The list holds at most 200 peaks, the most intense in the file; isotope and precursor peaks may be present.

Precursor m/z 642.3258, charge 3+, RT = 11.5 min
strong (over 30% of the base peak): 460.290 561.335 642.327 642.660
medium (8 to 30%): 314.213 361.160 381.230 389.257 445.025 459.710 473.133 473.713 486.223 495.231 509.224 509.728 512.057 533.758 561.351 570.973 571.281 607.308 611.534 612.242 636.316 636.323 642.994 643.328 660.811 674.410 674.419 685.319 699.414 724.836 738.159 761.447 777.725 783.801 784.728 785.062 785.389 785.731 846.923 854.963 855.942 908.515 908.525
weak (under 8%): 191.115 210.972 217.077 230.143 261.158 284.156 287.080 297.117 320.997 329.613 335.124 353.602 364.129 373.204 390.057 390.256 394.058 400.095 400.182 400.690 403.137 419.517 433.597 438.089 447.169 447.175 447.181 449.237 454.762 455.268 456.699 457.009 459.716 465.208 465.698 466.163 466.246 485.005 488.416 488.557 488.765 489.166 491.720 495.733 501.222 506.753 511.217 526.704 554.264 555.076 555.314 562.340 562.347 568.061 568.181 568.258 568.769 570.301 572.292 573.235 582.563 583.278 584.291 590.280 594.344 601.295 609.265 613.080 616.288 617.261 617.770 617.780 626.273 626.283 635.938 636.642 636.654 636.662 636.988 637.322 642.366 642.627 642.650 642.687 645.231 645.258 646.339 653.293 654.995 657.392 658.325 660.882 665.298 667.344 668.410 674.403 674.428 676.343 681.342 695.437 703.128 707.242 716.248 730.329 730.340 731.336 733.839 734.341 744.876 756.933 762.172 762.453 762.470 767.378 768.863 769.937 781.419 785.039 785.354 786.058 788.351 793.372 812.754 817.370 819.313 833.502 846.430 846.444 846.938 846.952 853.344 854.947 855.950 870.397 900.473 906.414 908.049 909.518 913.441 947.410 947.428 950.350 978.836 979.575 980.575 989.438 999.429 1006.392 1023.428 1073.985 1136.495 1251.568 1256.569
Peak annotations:
261.16 → y3
381.23 → y8^2+
389.26 → y4
400.18 → b7-H2O^2+
447.17 → b4
449.24 → internal-FSLT
454.76 → y9^2+
455.27 → y9^2+ 13C
460.29 → y5
473.71 → b8^2+
509.22 → b9^2+
561.34 → y6
562.34 → y6 13C
570.30 → y16^3+
617.26 → b11-H2O^2+
626.27 → b11^2+
636.32 → parent-H2O^3+
636.64 → parent-NH3^3+
636.65 → parent-H2O^3+ 13C
636.66 → parent-H2O^3+ 13C
636.99 → parent-H2O^3+ 13C2
637.32 → parent-H2O^3+ 13C3
642.33 → parent^3+
657.39 → y7-NH3
667.34 → y13-NH3^2+
674.42 → y7
685.32 → b6-H2O
724.84 → b13-NH3^2+
761.45 → y8
762.45 → y8 13C
768.86 → b14^2+
781.42 → y15-H2O^2+
817.37 → b7
846.44 → y16-NH3^2+
846.95 → y16-NH3^2+ 13C
854.95 → y16^2+
908.53 → y9
979.58 → y10
980.58 → y10 13C
999.43 → b9-H2O
1251.57 → b11
Candidate sequences:
1) SEETKQNEAFSLTAKGKG, 0.99
Mods: none; Elemental formula: C81H133N23O31; Explained intensity: 29%; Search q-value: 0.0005; Organism: Mus musculus

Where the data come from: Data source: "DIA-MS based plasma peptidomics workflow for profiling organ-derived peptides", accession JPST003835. The sample was sourced from Mus musculus. The sample: material: plasma; extract: endogenous peptide extract. Take into account that no protease digestion was applied to these peptides. Mass spectrometer: timsTOF HT.